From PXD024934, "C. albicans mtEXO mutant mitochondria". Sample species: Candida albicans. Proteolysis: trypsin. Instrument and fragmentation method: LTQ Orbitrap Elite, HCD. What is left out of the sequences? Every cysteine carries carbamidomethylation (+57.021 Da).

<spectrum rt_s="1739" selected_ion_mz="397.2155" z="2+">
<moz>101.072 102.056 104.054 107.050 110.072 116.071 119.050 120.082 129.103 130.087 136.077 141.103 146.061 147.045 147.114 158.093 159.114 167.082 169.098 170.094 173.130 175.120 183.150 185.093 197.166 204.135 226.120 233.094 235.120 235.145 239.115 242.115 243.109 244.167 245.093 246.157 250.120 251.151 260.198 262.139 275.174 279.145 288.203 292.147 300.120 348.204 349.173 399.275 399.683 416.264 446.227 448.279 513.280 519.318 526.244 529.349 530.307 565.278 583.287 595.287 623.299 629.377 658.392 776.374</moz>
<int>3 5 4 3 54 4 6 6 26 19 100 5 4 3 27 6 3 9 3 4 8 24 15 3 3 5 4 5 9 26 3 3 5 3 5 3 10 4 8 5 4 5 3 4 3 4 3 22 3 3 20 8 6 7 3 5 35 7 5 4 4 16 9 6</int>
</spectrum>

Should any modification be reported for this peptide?
No modification to report.

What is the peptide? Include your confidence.
PIHPSDK (secure, 98%)

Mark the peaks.
- 147.114: y1 +K
- 262.139: y2 +D
- 349.173: y3 +S
- 446.227: y4 +P
- 583.287: y5 +H
- 292.147: y5 2+
- 348.204: b3 +PIH
- 129.103: y1-H2O
- 130.087: y1-NH3
- 565.278: y5-H2O
- 183.150: a2
- 300.120: int. PSD
- 110.072: imm(H)

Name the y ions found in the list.
y1, y2, y3, y4 and y5.

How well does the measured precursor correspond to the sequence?
The theoretical m/z is 397.2138, which gives an error of +4.3 ppm.

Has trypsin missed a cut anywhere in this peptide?
No missed sites.

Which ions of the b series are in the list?
b3.